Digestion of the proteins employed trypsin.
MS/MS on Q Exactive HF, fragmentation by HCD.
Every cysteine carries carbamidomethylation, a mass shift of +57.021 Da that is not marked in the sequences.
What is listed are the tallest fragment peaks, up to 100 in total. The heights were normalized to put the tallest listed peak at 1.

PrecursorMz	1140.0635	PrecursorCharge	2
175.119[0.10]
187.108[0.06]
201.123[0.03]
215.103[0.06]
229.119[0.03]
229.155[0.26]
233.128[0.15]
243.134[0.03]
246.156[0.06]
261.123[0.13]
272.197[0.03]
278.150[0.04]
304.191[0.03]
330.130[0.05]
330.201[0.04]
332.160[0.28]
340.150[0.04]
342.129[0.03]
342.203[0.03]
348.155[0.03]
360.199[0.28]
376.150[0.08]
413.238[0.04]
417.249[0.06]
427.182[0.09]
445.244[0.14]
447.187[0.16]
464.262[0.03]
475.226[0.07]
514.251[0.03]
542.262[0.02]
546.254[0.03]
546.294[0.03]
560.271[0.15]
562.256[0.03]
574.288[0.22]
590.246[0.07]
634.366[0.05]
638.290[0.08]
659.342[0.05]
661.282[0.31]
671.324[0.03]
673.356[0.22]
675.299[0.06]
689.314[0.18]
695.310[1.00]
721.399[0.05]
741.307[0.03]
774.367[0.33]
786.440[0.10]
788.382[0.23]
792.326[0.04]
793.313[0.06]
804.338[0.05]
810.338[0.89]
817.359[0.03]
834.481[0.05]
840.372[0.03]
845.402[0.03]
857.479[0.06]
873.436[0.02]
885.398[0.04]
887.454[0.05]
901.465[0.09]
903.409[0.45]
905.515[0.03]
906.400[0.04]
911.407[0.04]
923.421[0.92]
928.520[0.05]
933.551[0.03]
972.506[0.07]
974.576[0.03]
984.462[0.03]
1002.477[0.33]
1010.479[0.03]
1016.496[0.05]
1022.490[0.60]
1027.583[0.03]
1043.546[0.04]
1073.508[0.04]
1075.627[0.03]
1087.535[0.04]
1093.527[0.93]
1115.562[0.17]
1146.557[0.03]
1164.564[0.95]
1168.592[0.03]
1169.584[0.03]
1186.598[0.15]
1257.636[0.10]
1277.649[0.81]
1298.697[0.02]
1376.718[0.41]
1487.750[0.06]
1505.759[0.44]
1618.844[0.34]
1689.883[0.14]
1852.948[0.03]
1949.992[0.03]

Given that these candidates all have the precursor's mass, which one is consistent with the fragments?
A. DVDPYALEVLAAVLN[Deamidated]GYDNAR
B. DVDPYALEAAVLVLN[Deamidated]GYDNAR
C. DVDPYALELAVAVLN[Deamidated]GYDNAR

A fits best. Matching b and y ions: 29 for A, 23 for B and 27 for C.

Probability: 0.99
Matched peaks: y1 175.119; a2 187.108; int EV-CO 201.123; b2 215.103; int EV 229.119; int PY-CO 233.128; int LE 243.134; y2 246.156; int PY 261.123; b3 330.130; int PYA 332.160; int LEV 342.203; y3 360.199; int DPY 376.150; int ALEV 413.238; b4 427.182; int PYAL 445.244; int DPYA 447.187; y4 475.226; int PYALE 574.288; b5 590.246; y5 638.290; b6 661.282; int PYALEV 673.356; y6 695.310; b7 774.367; y7-H2O 792.326; y7-NH3 793.313; y7 810.338; b8-H2O 885.398; b8 903.409; y8-NH3 906.400; y8 923.421; b9-H2O 984.462; b9 1002.477; y9 1022.490; y10 1093.527; b10 1115.562; y11-H2O 1146.557; y11 1164.564; b11-H2O 1168.592; b11 1186.598; b12 1257.636; y12 1277.649; y13 1376.718; y14-H2O 1487.750; y14 1505.759; y15 1618.844; y16 1689.883; y17 1852.948; y18 1949.992